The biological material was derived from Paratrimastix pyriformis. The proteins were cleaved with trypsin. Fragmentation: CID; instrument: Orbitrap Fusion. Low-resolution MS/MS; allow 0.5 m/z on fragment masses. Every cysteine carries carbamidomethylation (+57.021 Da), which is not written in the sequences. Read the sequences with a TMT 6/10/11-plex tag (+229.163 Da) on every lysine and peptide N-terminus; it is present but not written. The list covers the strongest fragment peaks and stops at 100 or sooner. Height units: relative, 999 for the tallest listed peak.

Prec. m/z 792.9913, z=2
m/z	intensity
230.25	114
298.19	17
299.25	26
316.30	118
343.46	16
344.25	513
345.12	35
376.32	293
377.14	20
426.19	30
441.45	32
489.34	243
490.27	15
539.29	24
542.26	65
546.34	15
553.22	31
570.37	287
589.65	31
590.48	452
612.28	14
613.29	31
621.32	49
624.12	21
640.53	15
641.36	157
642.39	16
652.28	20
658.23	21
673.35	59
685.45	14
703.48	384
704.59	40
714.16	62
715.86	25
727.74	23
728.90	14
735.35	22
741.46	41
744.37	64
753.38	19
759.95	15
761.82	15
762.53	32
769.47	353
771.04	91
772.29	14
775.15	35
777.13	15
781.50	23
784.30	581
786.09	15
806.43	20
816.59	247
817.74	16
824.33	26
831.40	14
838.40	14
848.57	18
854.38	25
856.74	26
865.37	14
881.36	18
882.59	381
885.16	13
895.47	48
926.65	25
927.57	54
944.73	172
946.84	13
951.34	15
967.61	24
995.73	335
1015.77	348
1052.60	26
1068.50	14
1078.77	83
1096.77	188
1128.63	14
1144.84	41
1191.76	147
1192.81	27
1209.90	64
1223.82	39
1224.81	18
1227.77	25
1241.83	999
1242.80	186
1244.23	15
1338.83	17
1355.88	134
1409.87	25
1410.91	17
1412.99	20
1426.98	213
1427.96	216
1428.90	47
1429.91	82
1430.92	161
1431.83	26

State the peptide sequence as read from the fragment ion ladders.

Precursor (2+) at m/z 792.9913: neutral mass 1583.968 Da.

In the y series, reading runs from the C-terminus and begins at water plus a proton (19.018):
y1 376.32: +357.30 = K(+229.16)
y2 489.34: +113.02 = L/I
y3 590.48: +101.14 = T
y4 703.48: +113.00 = L/I
y5 816.59: +113.11 = L/I
y6 944.73: +128.14 = Q
y7 1015.77: +71.04 = A
y8 1144.84: +129.07 = E
y9 1241.83: +96.99 = P
MH+ exceeds the last y ion by 343.15, corresponding to N with the terminal +229.16

b ladder (N-terminus first), start = proton (1.007):
b1 344.25: +343.24 = N with the terminal +229.16
b2 441.45: +97.20 = P
b3 570.37: +128.92 = E
b4 641.36: +70.99 = A
b5 769.47: +128.11 = Q
b6 882.59: +113.12 = L/I
b7 995.73: +113.14 = L/I
b8 1096.77: +101.04 = T
b9 1209.90: +113.13 = L/I
Going from the last b ion to the whole peptide (MH+ minus water): 357.06 = K(+229.16)

Match: NPEAQLLTLK, calculated mass 1583.965 Da. The masses do not tell L from I, so that choice is not read from the ladders.

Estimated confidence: firm
Assigned peaks:
316.30,a1
344.25,b1
376.32,y1
377.14,y1 iso1
441.45,b2
489.34,y2
490.27,y2 iso1
553.22,b3-NH3
570.37,b3
590.48,y3
641.36,b4
642.39,b4 iso1
703.48,y4
704.59,y4 iso1
741.46,a5
769.47,b5
784.30,precursor-H2O²⁺
816.59,y5
817.74,y5 iso1
882.59,b6
926.65,y6-H2O
927.57,y6-NH3
944.73,y6
967.61,a7
995.73,b7
1015.77,y7
1078.77,b8-H2O
1096.77,b8
1144.84,y8
1191.76,b9-H2O
1209.90,b9
1223.82,y9-H2O
1241.83,y9
1242.80,y9 iso1